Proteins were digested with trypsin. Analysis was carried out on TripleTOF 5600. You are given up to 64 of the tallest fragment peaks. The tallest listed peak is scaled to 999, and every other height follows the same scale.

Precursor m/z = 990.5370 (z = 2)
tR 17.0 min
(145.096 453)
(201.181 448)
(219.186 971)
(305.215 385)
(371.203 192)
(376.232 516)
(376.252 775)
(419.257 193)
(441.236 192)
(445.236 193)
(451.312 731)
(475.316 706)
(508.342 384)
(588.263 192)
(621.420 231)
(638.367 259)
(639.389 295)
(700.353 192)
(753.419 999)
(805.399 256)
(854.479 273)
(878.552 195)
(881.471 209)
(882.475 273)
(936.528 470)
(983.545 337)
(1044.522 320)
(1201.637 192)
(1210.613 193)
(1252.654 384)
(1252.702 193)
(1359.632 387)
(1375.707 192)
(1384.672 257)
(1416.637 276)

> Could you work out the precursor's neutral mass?
With 1.00728 as the proton mass, (m/z − 1.00728) × 2 = 1979.059 Da.

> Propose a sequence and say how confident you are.
(itraq8)-AVYDQYGEEGLK(itraq8)
Confidence: 99%

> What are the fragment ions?
451.312 (y1); 621.420 (y3); 936.528 (y6); 376.252 (b1); 475.316 (b2); 753.419 (b4); 881.471 (b5); 1044.522 (b6); 1359.632 (b9); 1416.637 (b10); 1210.613 (y8-NH3)

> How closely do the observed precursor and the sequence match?
A theoretical m/z of 990.5303 puts the error at +6.7 ppm.

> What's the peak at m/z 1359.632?
The m/z 1359.632 peak is b9, meaning the first 9 residues (AVYDQYGEE), charge 1+.